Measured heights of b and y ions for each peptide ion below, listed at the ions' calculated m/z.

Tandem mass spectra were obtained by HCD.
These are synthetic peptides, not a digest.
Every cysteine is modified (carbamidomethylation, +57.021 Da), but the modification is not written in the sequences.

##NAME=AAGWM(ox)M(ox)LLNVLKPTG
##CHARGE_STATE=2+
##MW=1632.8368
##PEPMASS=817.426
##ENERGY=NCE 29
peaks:
143.081,19 (b2)
177.087,45 (y2)
274.140,999 (y3)
386.182,44 (b4)
402.235,356 (y4)
515.319,96 (y5)
533.218,41 (b5)
614.387,61 (y6)
624.838,43 (y11++)
680.253,33 (b6)
717.878,28 (y12++)
728.430,130 (y7)
793.337,71 (b7)
841.514,87 (y8)
906.421,75 (b8)
954.598,39 (y9)
1020.464,65 (b9)
1101.634,53 (y10)
1119.533,168 (b10)
1232.617,132 (b11)
1248.669,62 (y11)
1360.712,49 (b12)

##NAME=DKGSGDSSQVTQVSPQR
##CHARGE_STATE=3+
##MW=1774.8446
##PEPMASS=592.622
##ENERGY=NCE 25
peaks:
175.119,68 (y1)
200.619,49 (y3++)
244.129,91 (b2)
244.135,91 (y4++)
357.698,64 (y6++)
400.230,393 (y3)
408.222,235 (y7++)
431.680,230 (b9++)
457.756,58 (y8++)
481.215,240 (b10++)
487.262,999 (y4)
531.739,318 (b11++)
560.231,107 (b6)
586.331,633 (y5)
595.768,190 (b12++)
645.302,221 (b13++)
647.263,92 (b7)
688.818,75 (b14++)
714.389,637 (y6)
734.295,98 (b8)
738.358,57 (y14++)
815.437,581 (y7)
862.354,476 (b9)
914.505,142 (y8)
961.422,333 (b10)
1062.470,95 (b11)
1190.528,93 (b12)

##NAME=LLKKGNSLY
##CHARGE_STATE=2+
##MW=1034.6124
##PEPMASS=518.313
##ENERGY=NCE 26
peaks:
182.081,562 (y1)
227.175,527 (b2)
242.186,16 (b4++)
295.165,184 (y2)
327.719,13 (b6++)
355.270,19 (b3)
371.235,77 (b7++)
382.197,14 (y3)
427.777,999 (b8++)
461.771,419 (y8++)
483.365,44 (b4)
540.387,27 (b5)
553.262,24 (y5)
654.430,109 (b6)
681.357,232 (y6)
741.462,425 (b7)
809.452,988 (y7)
854.546,321 (b8)
922.536,149 (y8)